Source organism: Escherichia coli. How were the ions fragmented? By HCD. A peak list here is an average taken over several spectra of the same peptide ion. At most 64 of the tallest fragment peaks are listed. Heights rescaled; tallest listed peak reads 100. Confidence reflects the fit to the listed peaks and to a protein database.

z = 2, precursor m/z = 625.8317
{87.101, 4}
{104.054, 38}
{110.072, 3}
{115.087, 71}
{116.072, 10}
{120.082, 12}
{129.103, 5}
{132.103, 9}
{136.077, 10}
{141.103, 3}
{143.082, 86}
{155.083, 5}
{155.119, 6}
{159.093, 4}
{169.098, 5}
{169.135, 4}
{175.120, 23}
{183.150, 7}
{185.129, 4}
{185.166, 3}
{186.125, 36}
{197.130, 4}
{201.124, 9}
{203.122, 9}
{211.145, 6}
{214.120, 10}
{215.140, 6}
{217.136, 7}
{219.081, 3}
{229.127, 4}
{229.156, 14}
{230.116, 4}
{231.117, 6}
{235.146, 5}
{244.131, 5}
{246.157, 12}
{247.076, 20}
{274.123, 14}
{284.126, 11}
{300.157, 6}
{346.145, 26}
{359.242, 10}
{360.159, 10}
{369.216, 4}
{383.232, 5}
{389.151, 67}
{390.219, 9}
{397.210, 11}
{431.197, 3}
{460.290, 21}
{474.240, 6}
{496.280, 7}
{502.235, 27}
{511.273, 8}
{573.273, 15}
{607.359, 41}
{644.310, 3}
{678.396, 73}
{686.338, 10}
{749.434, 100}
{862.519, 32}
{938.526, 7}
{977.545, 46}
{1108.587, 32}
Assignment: [Carbamyl]-VMDLAAFTLAR
Chance of being right: 0.99
Mods: carbamylation on the N-terminus; Formula: C55H91N15O16S; Monoisotopic mass: 1249.6489 Da; Cleavages seen: 10 of 10; Taxon: Escherichia coli
Peak assignments: [(175.12, "y1"), (246.16, "y2"), (359.24, "y3"), (460.29, "y4"), (607.36, "y5"), (678.40, "y6"), (749.43, "y7"), (862.52, "y8"), (977.55, "y9"), (1108.59, "y10"), (143.08, "b1"), (274.12, "b2"), (389.15, "b3"), (502.24, "b4"), (573.27, "b5"), (644.31, "b6"), (115.09, "a1"), (474.24, "a4"), (185.13, "internal LA"), (197.13, "internal TL-H2O"), (215.14, "internal TL"), (219.08, "internal MD-CO"), (247.08, "internal MD"), (300.16, "internal DLA"), (360.16, "internal MDL"), (431.20, "internal MDLA"), (104.05, "M immonium"), (120.08, "F immonium")]